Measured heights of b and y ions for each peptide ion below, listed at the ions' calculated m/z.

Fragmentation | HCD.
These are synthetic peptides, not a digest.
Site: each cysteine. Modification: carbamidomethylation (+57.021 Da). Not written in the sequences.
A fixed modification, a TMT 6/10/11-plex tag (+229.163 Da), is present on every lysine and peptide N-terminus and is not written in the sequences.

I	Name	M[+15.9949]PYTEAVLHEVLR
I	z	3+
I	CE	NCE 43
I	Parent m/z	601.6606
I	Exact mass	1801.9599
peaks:
• 175.119 (659) (y_1+)
• 288.203 (120) (y_2+)
• 327.190 (629) (y_5++)
• 377.206 (969) (b_1+)
• 383.732 (70) (y_6++)
• 387.271 (500) (y_3+)
• 433.266 (10) (y_7++)
• 474.258 (20) (b_2+)
• 516.314 (819) (y_4+)
• 637.322 (220) (b_3+)
• 653.373 (999) (y_5+)
• 738.369 (130) (b_4+)
• 766.457 (659) (y_6+)
• 865.525 (210) (y_7+)
• 867.412 (250) (b_5+)
• 936.562 (200) (y_8+)
• 938.449 (170) (b_6+)
• 1037.517 (50) (b_7+)
• 1065.605 (100) (y_9+)
• 1150.602 (20) (b_8+)
• 1166.653 (80) (y_10+)
• 1329.716 (20) (y_11+)
//

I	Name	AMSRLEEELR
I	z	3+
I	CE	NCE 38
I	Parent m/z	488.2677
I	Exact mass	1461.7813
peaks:
• 175.119 (599) (y_1+)
• 288.203 (979) (y_2+)
• 301.207 (150) (b_1+)
• 338.194 (240) (b_4++)
• 417.246 (170) (y_3+)
• 432.248 (220) (b_2+)
• 459.257 (230) (b_6++)
• 472.762 (20) (y_7++)
• 516.278 (40) (y_8++)
• 519.280 (110) (b_3+)
• 523.779 (430) (b_7++)
• 546.288 (290) (y_4+)
• 581.798 (90) (y_9++)
• 588.300 (999) (b_8++)
• 644.842 (180) (b_9++)
• 675.331 (260) (y_5+)
• 788.415 (170) (y_6+)
• 1175.593 (10) (b_8+)
//

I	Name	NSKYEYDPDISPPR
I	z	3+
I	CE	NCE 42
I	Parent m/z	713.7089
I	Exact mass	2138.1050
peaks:
• 175.119 (410) (y_1+)
• 272.172 (140) (y_2+)
• 344.213 (250) (b_1+)
• 369.224 (450) (y_3+)
• 394.755 (130) (b_3++)
• 431.245 (120) (b_2+)
• 456.257 (210) (y_4+)
• 476.287 (100) (b_4++)
• 540.808 (340) (b_5++)
• 569.341 (969) (y_5+)
• 622.340 (80) (b_6++)
• 679.853 (689) (b_7++)
• 684.367 (70) (y_6+)
• 728.380 (10) (b_8++)
• 781.420 (999) (y_7+)
• 785.893 (240) (b_9++)
• 788.503 (20) (b_3+)
• 1080.609 (20) (b_5+)
• 1243.672 (10) (b_6+)
• 1358.699 (20) (b_7+)
//

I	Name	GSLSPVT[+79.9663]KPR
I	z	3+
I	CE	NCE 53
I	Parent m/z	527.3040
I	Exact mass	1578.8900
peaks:
• 175.119 (829) (y_1+)
• 272.172 (350) (y_2+)
• 287.192 (220) (b_1+)
• 374.224 (999) (b_2+)
• 487.308 (579) (b_3+)
• 574.340 (639) (b_4+)
• 629.430 (30) (y_3+)
//

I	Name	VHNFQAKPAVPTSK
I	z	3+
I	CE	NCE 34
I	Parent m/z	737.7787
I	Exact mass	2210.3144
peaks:
• 329.239 (230) (b_1+)
• 376.276 (240) (y_1+)
• 380.742 (30) (y_5++)
• 428.237 (20) (b_5++)
• 463.308 (130) (y_2+)
• 466.298 (130) (b_2+)
• 564.355 (60) (y_3+)
• 580.340 (130) (b_3+)
• 642.385 (779) (b_7++)
• 643.416 (150) (y_8++)
• 661.408 (999) (y_4+)
• 678.934 (80) (y_9++)
• 726.430 (420) (b_9++)
• 727.409 (120) (b_4+)
• 742.964 (60) (y_10++)
• 760.477 (200) (y_5+)
• 775.964 (400) (b_10++)
• 816.498 (70) (y_11++)
• 831.514 (50) (y_6+)
• 855.467 (90) (b_5+)
• 873.519 (120) (y_12++)
• 926.505 (110) (b_6+)
• 928.567 (529) (y_7+)
• 942.049 (160) (y_13++)
• 1283.762 (30) (b_7+)
//

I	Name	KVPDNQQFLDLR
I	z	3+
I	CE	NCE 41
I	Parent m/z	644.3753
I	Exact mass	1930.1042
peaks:
• 175.119 (230) (y_1+)
• 288.203 (999) (y_2+)
• 294.218 (190) (b_1++)
• 343.752 (130) (b_2++)
• 403.230 (30) (y_3+)
• 449.792 (420) (b_4++)
• 506.813 (100) (b_5++)
• 516.314 (20) (y_4+)
• 570.843 (170) (b_6++)
• 587.428 (140) (b_1+)
• 634.872 (200) (b_7++)
• 663.382 (40) (y_5+)
• 686.497 (60) (b_2+)
• 708.406 (50) (b_8++)
• 791.441 (40) (y_6+)
• 822.461 (60) (b_10++)
• 879.004 (10) (b_11++)
• 898.576 (30) (b_4+)
• 919.500 (20) (y_7+)
• 1012.619 (20) (b_5+)
• 1033.542 (110) (y_8+)
• 1140.678 (20) (b_6+)
• 1148.569 (20) (y_9+)
• 1245.622 (80) (y_10+)
• 1344.691 (20) (y_11+)
//

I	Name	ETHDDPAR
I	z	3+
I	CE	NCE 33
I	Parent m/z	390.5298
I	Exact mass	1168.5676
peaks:
• 175.119 (260) (y_1+)
• 246.156 (40) (y_2+)
• 299.163 (220) (b_3++)
• 343.209 (999) (y_3+)
• 355.664 (70) (y_6++)
• 356.677 (260) (b_4++)
• 359.213 (220) (b_1+)
• 406.188 (40) (y_7++)
• 414.190 (410) (b_5++)
• 458.236 (120) (y_4+)
• 460.260 (350) (b_2+)
• 573.263 (210) (y_5+)
//

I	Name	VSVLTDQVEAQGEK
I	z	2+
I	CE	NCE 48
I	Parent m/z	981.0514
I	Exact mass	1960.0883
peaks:
• 329.239 (699) (b_1+)
• 376.276 (260) (y_1+)
• 416.271 (999) (b_2+)
• 505.318 (30) (y_2+)
• 515.339 (330) (b_3+)
• 562.340 (110) (y_3+)
• 628.423 (130) (b_4+)
• 690.398 (20) (y_4+)
• 729.471 (30) (b_5+)
• 761.435 (30) (y_5+)
• 844.498 (130) (b_6+)
• 890.478 (10) (y_6+)
//

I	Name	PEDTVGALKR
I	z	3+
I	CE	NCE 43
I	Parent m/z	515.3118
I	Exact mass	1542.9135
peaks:
• 175.119 (999) (y_1+)
• 358.753 (20) (y_4++)
• 387.263 (40) (y_5++)
• 436.798 (60) (y_6++)
• 456.266 (120) (b_2+)
• 487.321 (350) (y_7++)
• 544.835 (50) (y_8++)
• 571.292 (330) (b_3+)
• 609.356 (40) (y_9++)
• 672.340 (190) (b_4+)
• 771.409 (30) (b_5+)
• 773.519 (80) (y_5+)
• 828.430 (100) (b_6+)
• 899.467 (50) (b_7+)
• 973.636 (30) (y_7+)
• 1012.551 (20) (b_8+)
• 1088.662 (30) (y_8+)
• 1217.705 (30) (y_9+)
//

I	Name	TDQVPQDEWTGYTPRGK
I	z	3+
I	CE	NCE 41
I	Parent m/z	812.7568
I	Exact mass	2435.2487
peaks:
• 331.218 (120) (b_1+)
• 343.729 (90) (y_4++)
• 376.276 (120) (y_1+)
• 433.297 (210) (y_2+)
• 446.245 (949) (b_2+)
• 504.295 (30) (y_7++)
• 574.303 (999) (b_3+)
• 647.859 (90) (y_9++)
• 673.372 (659) (b_4+)
• 686.451 (120) (y_4+)
• 712.380 (120) (y_10++)
• 769.894 (40) (y_11++)
• 787.499 (40) (y_5+)
• 882.449 (260) (y_13++)
• 898.483 (40) (b_6+)
• 1007.584 (100) (y_7+)
• 1013.510 (120) (b_7+)
• 1108.631 (90) (y_8+)
• 1142.553 (80) (b_8+)
• 1294.711 (40) (y_9+)
• 1423.753 (30) (y_10+)
• 1763.891 (40) (y_13+)
//

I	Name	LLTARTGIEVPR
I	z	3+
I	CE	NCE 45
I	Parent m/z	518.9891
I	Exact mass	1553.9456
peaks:
• 175.119 (999) (y_1+)
• 272.172 (549) (y_2+)
• 343.254 (809) (b_1+)
• 371.240 (460) (y_3+)
• 392.766 (110) (b_5++)
• 456.338 (490) (b_2+)
• 471.800 (140) (b_7++)
• 500.283 (280) (y_4+)
• 528.342 (130) (b_8++)
• 557.386 (400) (b_3+)
• 592.864 (360) (b_9++)
• 613.367 (110) (y_5+)
• 628.423 (190) (b_4+)
• 642.398 (60) (b_10++)
• 670.388 (350) (y_6+)
• 771.436 (330) (y_7+)
//

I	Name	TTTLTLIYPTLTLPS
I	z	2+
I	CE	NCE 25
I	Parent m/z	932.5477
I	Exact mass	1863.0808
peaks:
• 203.103 (639) (y_2+)
• 316.187 (70) (y_3+)
• 533.313 (10) (b_3+)
• 646.397 (40) (b_4+)
• 728.419 (40) (y_7+)
• 747.445 (40) (b_5+)
• 860.529 (160) (b_6+)
• 891.482 (40) (y_8+)
• 973.613 (689) (b_7+)
• 1136.676 (999) (b_8+)
• 1334.777 (20) (b_10+)
• 1447.861 (30) (b_11+)
• 1548.909 (20) (b_12+)
• 1661.993 (20) (b_13+)
//